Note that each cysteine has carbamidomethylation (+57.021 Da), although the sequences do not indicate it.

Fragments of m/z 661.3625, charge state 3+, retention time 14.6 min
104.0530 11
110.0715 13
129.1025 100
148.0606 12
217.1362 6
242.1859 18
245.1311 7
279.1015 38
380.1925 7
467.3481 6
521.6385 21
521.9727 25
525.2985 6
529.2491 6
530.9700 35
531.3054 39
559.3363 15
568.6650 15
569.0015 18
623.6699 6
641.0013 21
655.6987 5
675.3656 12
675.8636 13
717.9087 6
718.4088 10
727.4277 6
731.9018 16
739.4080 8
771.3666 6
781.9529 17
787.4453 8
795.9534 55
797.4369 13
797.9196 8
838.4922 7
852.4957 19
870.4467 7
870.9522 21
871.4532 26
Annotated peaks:
148.06: y1 +E
279.10: y2 +M
529.25: y4 +HI
771.37: y6 +IE
870.45: y7 +V
870.95: y14++
623.67: y15+++ +K
242.19: b2 +LK
727.43: b12++
795.95: b13++ +H
852.50: b14++ +I
838.49: b7-NH3
718.41: b12-H2O++
787.45: b13-NH3++
655.70: p-NH3+++
380.19: IEH internal
104.05: M immonium
110.07: H immonium
871.45: y14++ M+1
Candidate peptides:
1) LKKENKNEKVIEHIME (90%)
Mods: none
Chemical formula: C86H148N24O27S
Calculated monoisotopic mass: 1981.0666 Da
Precursor mass error: -0.5 ppm
Intensity explained: 41%
Bonds covered: 8 of 15
Source protein: Protein S100-A9 (S100A9, P06702)
Organism: Homo sapiens

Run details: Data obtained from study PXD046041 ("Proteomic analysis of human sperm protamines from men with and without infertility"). The sample material stems from Homo sapiens. Sample conditions: material: sperm; extract: acid-extracted protamines, gel bands of protamine 1 and 2. Digestion of the proteins employed chymotrypsin. Measurements were performed with Orbitrap Fusion Lumos as the instrument.